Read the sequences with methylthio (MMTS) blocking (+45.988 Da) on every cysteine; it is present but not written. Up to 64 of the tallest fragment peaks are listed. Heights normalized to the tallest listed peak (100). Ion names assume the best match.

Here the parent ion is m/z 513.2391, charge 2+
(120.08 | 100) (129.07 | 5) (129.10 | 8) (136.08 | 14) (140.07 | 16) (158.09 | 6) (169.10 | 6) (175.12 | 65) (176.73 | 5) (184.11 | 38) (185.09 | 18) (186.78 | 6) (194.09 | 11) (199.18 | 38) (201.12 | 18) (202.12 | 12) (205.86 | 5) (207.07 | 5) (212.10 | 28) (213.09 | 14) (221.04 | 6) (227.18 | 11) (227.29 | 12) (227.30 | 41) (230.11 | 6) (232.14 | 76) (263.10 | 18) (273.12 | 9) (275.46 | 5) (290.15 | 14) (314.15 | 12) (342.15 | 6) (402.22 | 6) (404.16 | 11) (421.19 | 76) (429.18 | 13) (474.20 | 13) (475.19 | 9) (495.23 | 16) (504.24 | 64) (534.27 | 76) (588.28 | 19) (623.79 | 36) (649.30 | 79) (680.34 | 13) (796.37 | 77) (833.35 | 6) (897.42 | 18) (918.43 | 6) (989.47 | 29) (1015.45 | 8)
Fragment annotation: 175.12 y1, 290.15 y2, 421.19 y3, 534.27 y4, 649.30 y5, 796.37 y6, 897.42 y7, 230.11 b2, 158.09 y1-NH3, 273.12 y2-NH3, 404.16 y3-NH3, 212.10 b2-H2O, 213.09 b2-NH3, 474.20 b4-H2O, 475.19 b4-NH3, 833.35 b7-H2O, 202.12 a2, 504.24 prec-H2O^2+, 263.10 internal FD, 120.08 imm F
Sequence: QTFDIMDR, probability 99%
Elemental formula: C43H68N12O15S | Calculated monoisotopic mass: 1024.4648 Da | Precursor mass error: -1.1 ppm | Explained intensity: 58% | Cleavages seen: 7 of 7 | Observed mass: 1024.464 Da | Order taken from the database: none

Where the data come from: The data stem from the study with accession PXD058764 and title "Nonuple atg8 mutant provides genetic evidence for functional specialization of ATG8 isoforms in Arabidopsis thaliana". Organism(s): Arabidopsis thaliana. The study tests whether the nine ATG8 isoforms of Arabidopsis thaliana have specialised functions, using a nonuple atg8 mutant complemented with single isoforms. Proximity labelling proteomics (TurboID fused to ATG8A or ATG8H, with TurboID alone as control) in seedlings under nitrogen starvation or control medium identifies isoform-specific interactors. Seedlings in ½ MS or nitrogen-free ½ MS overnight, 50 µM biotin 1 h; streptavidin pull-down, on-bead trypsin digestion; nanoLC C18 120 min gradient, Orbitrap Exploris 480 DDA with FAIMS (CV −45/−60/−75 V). Conditions of this sample: strain: Col-0; material: seedlings, 7-day-old; extract: streptavidin pull-down of biotinylated proteins, on-bead trypsin digest. For digestion, trypsin was used. Note that the data were acquired on Orbitrap Exploris 480 with HCD fragmentation.